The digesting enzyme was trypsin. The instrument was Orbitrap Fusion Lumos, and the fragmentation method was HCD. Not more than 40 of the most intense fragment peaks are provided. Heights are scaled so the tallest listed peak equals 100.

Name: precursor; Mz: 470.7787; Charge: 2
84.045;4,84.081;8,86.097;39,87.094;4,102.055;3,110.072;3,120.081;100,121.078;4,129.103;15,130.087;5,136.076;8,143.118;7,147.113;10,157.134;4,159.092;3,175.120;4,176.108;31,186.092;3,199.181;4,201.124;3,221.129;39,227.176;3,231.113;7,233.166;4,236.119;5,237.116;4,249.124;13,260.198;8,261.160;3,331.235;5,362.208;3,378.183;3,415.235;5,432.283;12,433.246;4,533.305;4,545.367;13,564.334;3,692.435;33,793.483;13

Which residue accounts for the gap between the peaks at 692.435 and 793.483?
A gap of 101.048 fits threonine (T), residue mass 101.048.

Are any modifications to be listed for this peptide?
No reportable modification.

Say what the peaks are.
y1 +K 147.113
y2 +L 260.198
y3 +A 331.235
y4 +T 432.283
y5 +L 545.367
y6 +F 692.435
y7 +T 793.483
b2 +FT 249.124
y1-H2O 129.103
y1-NH3 130.087
b2-H2O 231.113
b3-H2O 378.183
a2 221.129
int. FL-CO 233.166
int. FL 261.160
int. TFL 362.208
int. FLTA 433.246
imm. K-NH3 84.081
imm. L/I 86.097
imm. F 120.081

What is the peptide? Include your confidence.
* FTFLTALK 0.99

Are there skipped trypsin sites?
No site was missed.

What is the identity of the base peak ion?
What appears at m/z 120.081 is imm. F, namely the immonium ion of phenylalanine.